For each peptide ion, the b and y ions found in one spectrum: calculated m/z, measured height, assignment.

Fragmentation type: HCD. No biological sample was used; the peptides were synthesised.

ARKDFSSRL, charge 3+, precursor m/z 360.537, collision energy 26
178.6239;1% b3²⁺ | 228.1455;5% b2 | 231.6372;3% y4²⁺ |
236.1373;42% b4²⁺ | 288.2030;3% y2 | 305.1714;5% y5²⁺ |
309.6715;18% b5²⁺ | 353.1876;4% b6²⁺ | 356.2405;14% b3 |
375.2350;48% y3 | 426.7323;2% y7²⁺ | 462.2671;100% y4 |
471.2674;36% b4 | 474.7541;2% b8²⁺ | 504.7829;4% y8²⁺ |
609.3355;22% y5 | 618.3358;2% b5 | 724.3624;3% y6

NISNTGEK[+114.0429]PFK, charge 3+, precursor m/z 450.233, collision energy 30
147.1128;49% y1 | 228.1343;12% b2 | 294.1812;16% y2 |
317.1896;10% y4²⁺ | 381.7109;7% y5²⁺ | 391.2340;100% y3 |
429.2092;12% b4 | 460.7455;21% y7²⁺ | 530.2569;11% b5 |
561.2829;10% y9²⁺ | 633.3719;40% y4 | 762.4145;26% y5 |
819.4359;40% y6 | 920.4836;34% y7

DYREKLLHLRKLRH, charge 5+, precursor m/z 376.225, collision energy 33
156.0768;41% y1 | 218.1030;1% b3²⁺ | 274.8522;10% y6³⁺ |
312.1779;3% y2 | 320.5385;28% y7³⁺ | 358.2332;17% y8³⁺ |
395.9279;11% y9³⁺ | 411.7747;100% y6²⁺ | 425.2619;3% y3 |
435.1987;4% b3 | 438.6262;2% y10³⁺ | 480.3041;59% y7²⁺ |
533.6741;1% y12³⁺ | 536.8461;32% y8²⁺ | 553.3569;4% y4 |
564.2413;2% b4 | 593.3882;8% y9²⁺ | 692.3362;3% b5

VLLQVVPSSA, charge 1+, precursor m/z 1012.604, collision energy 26
213.1598;6% b2 | 326.2438;6% b3 | 361.1718;27% y4 |
454.3024;37% b4 | 460.2402;16% y5 | 553.3708;100% b5 |
559.3086;1% y6 | 652.4392;55% b6 | 687.3672;2% y7 |
749.4920;1% b7 | 800.4512;2% y8 | 923.5560;2% b9

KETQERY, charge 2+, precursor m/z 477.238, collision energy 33
182.0812;4% y1 | 258.1448;6% b2 | 338.1823;10% y2 |
386.7010;3% b6²⁺ | 467.2249;8% y3 | 595.2834;14% y4 |
616.2937;2% b5 | 696.3311;96% y5 | 825.3737;100% y6